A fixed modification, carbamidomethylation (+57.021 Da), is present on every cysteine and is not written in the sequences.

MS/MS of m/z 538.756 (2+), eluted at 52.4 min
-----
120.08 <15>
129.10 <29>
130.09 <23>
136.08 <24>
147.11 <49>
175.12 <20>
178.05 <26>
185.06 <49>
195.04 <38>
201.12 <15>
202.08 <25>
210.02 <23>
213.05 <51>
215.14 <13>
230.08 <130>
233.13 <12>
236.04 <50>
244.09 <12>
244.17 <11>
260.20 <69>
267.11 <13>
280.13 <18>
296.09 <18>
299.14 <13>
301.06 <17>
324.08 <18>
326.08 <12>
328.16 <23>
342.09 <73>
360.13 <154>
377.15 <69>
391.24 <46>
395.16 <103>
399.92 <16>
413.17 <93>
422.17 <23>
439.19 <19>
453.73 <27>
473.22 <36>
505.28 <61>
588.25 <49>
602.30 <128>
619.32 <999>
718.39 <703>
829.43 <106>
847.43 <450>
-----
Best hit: DNEVNNMLK, 0.99
Mods: none; Molecular formula: C43H73N13O17S; Monoisotopic mass: 1075.4968 Da; Bonds covered: 7 of 8; Source protein: Laminin subunit gamma-1 (LAMC1, P11047); Protein positions: 1458-1466; Species: Homo sapiens; Measured neutral mass: 1075.497 Da; Order not fixed by the main ion series: D1-N2
Assigned peaks:
mz,ion
129.10,y1-H2O
130.09,y1-NH3
147.11,y1
202.08,a2
213.05,b2-NH3
230.08,b2
244.09,int(NE)
260.20,y2
328.16,int(VNN)
342.09,b3-NH3
360.13,int(NNM)
391.24,y3
473.22,int(NNML)
505.28,y4
602.30,y5-NH3
619.32,y5
718.39,y6
847.43,y7

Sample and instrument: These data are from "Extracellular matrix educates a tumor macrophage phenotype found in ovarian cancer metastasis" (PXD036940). Taxonomy: Homo sapiens. The sample: clinical group: ovarian cancer metastasis; extract: ECM enrichment, urea solubilization, trypsin digest. Digestion: trypsin. The instrument in this experiment was Q Exactive.